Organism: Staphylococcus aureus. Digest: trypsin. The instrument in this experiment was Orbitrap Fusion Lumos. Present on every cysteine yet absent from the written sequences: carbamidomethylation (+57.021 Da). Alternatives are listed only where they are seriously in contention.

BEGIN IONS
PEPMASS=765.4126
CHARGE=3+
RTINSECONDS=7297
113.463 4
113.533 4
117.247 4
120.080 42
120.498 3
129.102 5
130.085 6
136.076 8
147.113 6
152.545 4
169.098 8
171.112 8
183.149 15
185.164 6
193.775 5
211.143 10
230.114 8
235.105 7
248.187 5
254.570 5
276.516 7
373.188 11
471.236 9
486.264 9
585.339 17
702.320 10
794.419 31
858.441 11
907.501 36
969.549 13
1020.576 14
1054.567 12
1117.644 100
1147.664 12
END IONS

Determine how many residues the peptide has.
Its length is 21 residues.

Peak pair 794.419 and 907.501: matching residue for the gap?
The two peaks differ by 113.082; this matches leucine or isoleucine (L/I), residue mass 113.084.

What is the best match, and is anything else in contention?
APFGIVGSETAFPLLYTHFVK
Certainty: 0.99

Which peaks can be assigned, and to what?
y9 = 1117.644 | imm F = 120.080 | y7 = 907.501 | y6 = 794.419 | b6 = 585.339 | PL-CO internal = 183.149 | y8 = 1020.576 | y19-H2O²⁺ = 1054.567 | b9 = 858.441 | b4 = 373.188 | PL internal = 211.143 | b5 = 486.264 | imm Y = 136.076 | GI internal = 171.112 | b2 = 169.098 | y1 = 147.113 | y1-NH3 = 130.085 | y1-H2O = 129.102

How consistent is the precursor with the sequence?
Theoretical m/z 765.4122; mass error +0.6 ppm.